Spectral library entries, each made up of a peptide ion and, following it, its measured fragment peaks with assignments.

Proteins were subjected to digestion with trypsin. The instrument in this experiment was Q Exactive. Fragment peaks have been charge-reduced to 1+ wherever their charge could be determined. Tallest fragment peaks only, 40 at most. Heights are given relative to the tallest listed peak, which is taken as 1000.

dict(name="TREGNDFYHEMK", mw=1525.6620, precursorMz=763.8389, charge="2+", peaks=[(110.071, 850, "H immonium"), (120.080, 122, "F immonium"), (127.086, 136), (129.102, 354, "y1-H2O"), (130.086, 137, "y1-NH3"), (136.075, 199, "Y immonium"), (147.111, 316, "y1"), (155.081, 87), (171.076, 163), (173.091, 78), (180.102, 144), (189.086, 315), (234.122, 95), (244.126, 67), (249.096, 66, "HE-H2O internal"), (260.123, 175), (261.154, 96), (262.117, 195), (267.108, 193, "HE internal"), (278.153, 197, "y2"), (374.239, 168), (389.183, 199, "y3-H2O"), (391.159, 225), (460.212, 83), (519.921, 70), (546.741, 229), (611.257, 89), (673.282, 486, "b6"), (690.780, 84, "b11²⁺"), (699.788, 81), (747.383, 152), (754.833, 85, "precursor-H2O²⁺"), (820.345, 142, "b7"), (854.374, 84, "y6"), (955.420, 274, "a8"), (983.415, 453, "b8"), (984.406, 224), (1120.479, 740, "b9"), (1249.516, 913, "b10"), (1526.655, 1000, "precursor")])
Posterior probability: 99%

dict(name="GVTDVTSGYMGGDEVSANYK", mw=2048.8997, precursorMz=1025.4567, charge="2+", peaks=[(129.102, 915, "a2"), (136.075, 289, "Y immonium"), (147.112, 267, "y1"), (157.096, 903, "b2"), (187.107, 187, "VS internal"), (201.122, 321, "VT internal"), (211.143, 251), (217.081, 435, "TD internal"), (234.107, 178), (240.133, 208, "b3-H2O"), (258.144, 290, "b3"), (272.120, 196), (298.138, 209, "VTD-H2O internal"), (310.176, 281, "y2"), (316.149, 420, "VTD internal"), (327.165, 160), (355.159, 553, "b4-H2O"), (370.193, 171), (372.164, 319), (373.170, 1000, "b4"), (399.183, 159), (424.218, 357, "y3"), (426.233, 156), (427.214, 217), (444.243, 354, "a5"), (454.227, 248, "b5-H2O"), (456.206, 154), (472.238, 274, "b5"), (474.215, 164), (495.253, 250, "y4"), (541.332, 449), (582.285, 873, "y5"), (681.358, 207, "y6"), (810.390, 240, "y7"), (982.428, 174), (1039.465, 575, "y10"), (1040.454, 156), (1170.499, 478, "y11"), (1333.552, 151), (1578.674, 151, "y15")])
Posterior probability: 99%